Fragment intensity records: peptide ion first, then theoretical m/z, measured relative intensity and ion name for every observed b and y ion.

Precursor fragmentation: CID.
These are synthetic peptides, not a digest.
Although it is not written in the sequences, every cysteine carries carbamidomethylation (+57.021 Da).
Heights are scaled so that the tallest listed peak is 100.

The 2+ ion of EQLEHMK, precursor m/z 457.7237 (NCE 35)
<peaks>
657.3389;100 y5
393.2024;79 y6(2+)
415.2122;72 y3
544.2548;62 y4
278.1533;58 y2
371.1925;51 b3
147.1128;46 y1
384.6709;42 b6(2+)
258.1085;39 b2
768.3345;33 b6
637.2940;28 b5
329.1731;26 y5(2+)
500.2351;25 b4
785.3975;14 y6
319.1506;4 b5(2+)
</peaks>

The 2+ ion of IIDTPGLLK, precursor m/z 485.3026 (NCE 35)
<peaks>
743.4298;100 y7
227.1754;23 b2
628.4028;6 y6
527.3552;5 y5
856.5139;4 y8
342.2024;4 b3
443.2500;3 b4
428.7606;1 y8(2+)
823.4924;1 b8
260.1969;1 y2
710.4083;1 b7
147.1128;1 y1
597.3243;1 b6
430.3024;1 y4
372.2185;1 y7(2+)
373.2809;1 y3
540.3028;1 b5
314.7050;1 y6(2+)
</peaks>

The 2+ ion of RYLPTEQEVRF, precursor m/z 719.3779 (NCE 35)
<peaks>
1017.5000;100 b8
421.2558;83 y3
760.3988;38 b6
678.3569;29 y5
1005.5000;25 y8
1281.6473;18 y10
433.2558;18 b3
1116.5684;16 b9
1118.5841;14 y9
888.4574;13 b7
631.3562;6 b5
320.1717;4 b2
509.2536;4 b8(2+)
807.3995;3 y6
550.2984;3 y4
404.2034;3 y6(2+)
322.1874;2 y2
908.4472;2 y7
503.2536;2 y8(2+)
559.7957;1 y9(2+)
530.3085;1 b4
558.7878;1 b9(2+)
380.7030;1 b6(2+)
444.7323;1 b7(2+)
339.6821;1 y5(2+)
316.1818;1 b5(2+)
641.3273;1 y10(2+)
1272.6696;1 b10
</peaks>

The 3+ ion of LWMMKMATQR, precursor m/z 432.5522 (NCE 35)
<peaks>
498.7430;100 y8(2+)
591.7827;34 y9(2+)
300.1707;30 b2
411.1972;17 b6(2+)
404.2252;6 y3
606.3028;6 y5
475.2623;5 y4
367.7025;4 y6(2+)
303.1775;2 y2
303.6550;2 y5(2+)
562.2516;1 b4
175.1190;1 y1
734.3978;1 y6
446.7157;1 b7(2+)
159.0923;1 imm. W
690.3466;1 b5
345.6769;1 b5(2+)
497.2396;1 b8(2+)
561.2689;1 b9(2+)
202.6162;1 y3(2+)
821.3871;1 b6
865.4382;1 y7
238.1348;1 y4(2+)
892.4242;1 b7
152.0924;1 y2(2+)
431.2112;1 b3
433.2228;1 y7(2+)
996.4788;1 y8
</peaks>

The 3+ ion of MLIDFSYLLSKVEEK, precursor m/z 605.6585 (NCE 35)
<peaks>
785.9218;100 y13(2+)
842.4638;21 y14(2+)
729.3798;11 y12(2+)
245.1318;6 b2
671.8663;4 y11(2+)
598.3321;1 y10(2+)
358.2159;1 b3
276.1554;1 y2
473.2428;1 b4
473.2844;1 y8(2+)
719.3934;1 y6
770.4100;1 b13(2+)
554.8160;1 y9(2+)
504.2664;1 y4
832.4775;1 y7
416.7424;1 y7(2+)
705.8887;1 b12(2+)
656.3545;1 b11(2+)
405.1980;1 y3
983.4907;1 b8
632.3614;1 y5
945.5615;1 y8
707.3433;1 b6
1096.5747;1 b9
870.4066;1 b7
360.2003;1 y6(2+)
620.3112;1 b5
316.6843;1 y5(2+)
1311.7018;1 b11
1183.6068;1 b10
1108.6249;1 y9
1410.7701;1 b12
1195.6569;1 y10
203.1026;1 y3(2+)
</peaks>

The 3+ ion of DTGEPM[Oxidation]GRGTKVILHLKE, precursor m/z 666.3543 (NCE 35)
<peaks>
797.9585;100 y14(2+)
861.4538;57 b16(2+)
890.9905;43 y16(2+)
804.9117;35 b15(2+)
639.3824;23 y5
862.4798;16 y15(2+)
623.2982;14 b12(2+)
925.5013;11 b17(2+)
851.5349;9 y7
752.4665;8 y6
526.2984;7 y4
276.1554;7 y2
403.1460;7 b4
569.3531;6 y10(2+)
389.2395;6 y3
860.3567;5 b8
217.0819;4 b2
736.3823;3 b14(2+)
490.3186;3 y8(2+)
704.2556;3 b7
749.4321;3 y13(2+)
647.2341;3 b6
647.4037;3 y11(2+)
1018.4258;2 b10
917.3782;2 b9
679.8403;2 b13(2+)
426.2711;2 y7(2+)
573.7640;2 b11(2+)
941.5144;2 y17(2+)
500.1987;2 b5
509.7166;2 b10(2+)
675.9144;2 y12(2+)
979.6299;2 y8
274.1034;1 b3
540.8424;1 y9(2+)
320.1949;1 y5(2+)
1146.5208;1 b11
459.1927;1 b9(2+)
1080.6776;1 y9
1137.6990;1 y10
195.1234;1 y3(2+)
1471.7573;1 b14
1358.6732;1 b13
1245.5892;1 b12
1293.8002;1 y11
1608.8163;1 b15
1350.8217;1 y12
</peaks>

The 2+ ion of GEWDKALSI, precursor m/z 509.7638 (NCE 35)
<peaks>
800.3937;100 b7
416.7318;78 y7(2+)
832.4564;55 y7
219.1339;55 y2
887.4258;46 b8
646.3770;25 y6
444.2165;19 b8(2+)
187.0713;16 b2
488.1776;11 b4
687.3097;8 b6
531.3501;7 y5
373.1506;7 b3
616.2725;6 b5
332.2180;5 y3
403.2551;4 y4
400.7005;2 b7(2+)
344.1585;1 b6(2+)
323.6921;1 y6(2+)
266.1787;1 y5(2+)
961.4989;1 y8
</peaks>

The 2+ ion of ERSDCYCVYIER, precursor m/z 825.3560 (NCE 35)
<peaks>
1162.5020;100 y8
760.8347;91 y11(2+)
488.2100;62 b4
1475.5930;30 b11
1364.5609;25 y10
580.3090;20 y4
1070.4030;16 b8
1002.4713;16 y7
1233.4663;15 b9
839.4080;14 y6
1346.5504;13 b10
679.3774;13 y5
1277.5289;12 y9
417.2456;10 y3
286.1510;8 b2
971.3346;5 b7
304.1616;5 y2
811.3040;4 b6
373.1830;3 b3
406.1556;2 b6(2+)
535.7051;1 b8(2+)
648.2406;1 b5
617.2368;1 b9(2+)
639.2681;1 y9(2+)
682.7841;1 y10(2+)
486.1709;1 b7(2+)
</peaks>

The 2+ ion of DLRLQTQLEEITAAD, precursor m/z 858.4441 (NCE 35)
<peaks>
791.9254;100 b14(2+)
756.4069;21 b13(2+)
1339.7216;18 b11
720.8883;16 b12(2+)
670.3644;7 b11(2+)
800.9307;6 y14(2+)
727.4097;6 b6
1226.6376;6 b10
377.1667;6 y4
626.3621;5 b5
1097.5950;5 b9
613.8224;5 b10(2+)
968.5524;4 b8
1440.7693;4 b12
744.3887;3 y13(2+)
490.2508;2 y5
1090.5262;2 y10
619.2933;2 y6
1331.6689;2 y12
385.2194;1 b3
989.4786;1 y9
549.3011;1 b9(2+)
1218.5848;1 y11
498.3035;1 b4
276.1190;1 y3
1511.8064;1 b13
1582.8435;1 b14
</peaks>

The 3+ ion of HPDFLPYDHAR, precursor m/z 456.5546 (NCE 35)
<peaks>
615.7988;100 y10(2+)
379.6826;81 y6(2+)
610.2984;66 b5
249.1108;63 b4(2+)
758.3580;42 y6
383.2150;34 y3
498.2419;33 y4
567.2723;22 y9(2+)
235.1190;21 b2
497.2143;20 b4
175.1190;16 y1
661.3052;14 y5
435.7109;13 b7(2+)
436.2247;13 y7(2+)
354.1792;10 b6(2+)
561.7538;10 b9(2+)
192.1111;9 y3(2+)
350.1459;9 b3
246.1561;7 y2
509.7589;6 y8(2+)
305.6528;4 b5(2+)
985.4414;3 b8
331.1562;3 y5(2+)
1018.5105;3 y8
871.4421;2 y7
707.3511;1 b6
1133.5375;1 y9
870.4145;1 b7
</peaks>

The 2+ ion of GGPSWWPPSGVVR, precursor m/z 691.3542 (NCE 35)
<peaks>
711.4148;100 y7
671.2936;57 b6
897.4941;48 y8
485.2143;14 b5
634.3328;11 y11(2+)
614.3621;5 y6
1083.5735;5 y9
662.8435;4 y12(2+)
542.2903;3 y9(2+)
768.3464;2 b7
1207.5895;2 b12
585.8063;2 y10(2+)
952.4312;2 b9
1009.4526;1 b10
430.2773;1 y4
865.3992;1 b8
1170.6055;1 y10
1108.5210;1 b11
373.2558;1 y3
517.3093;1 y5
274.1874;1 y2
449.2507;1 y8(2+)
299.1350;1 b4
356.2110;1 y7(2+)
</peaks>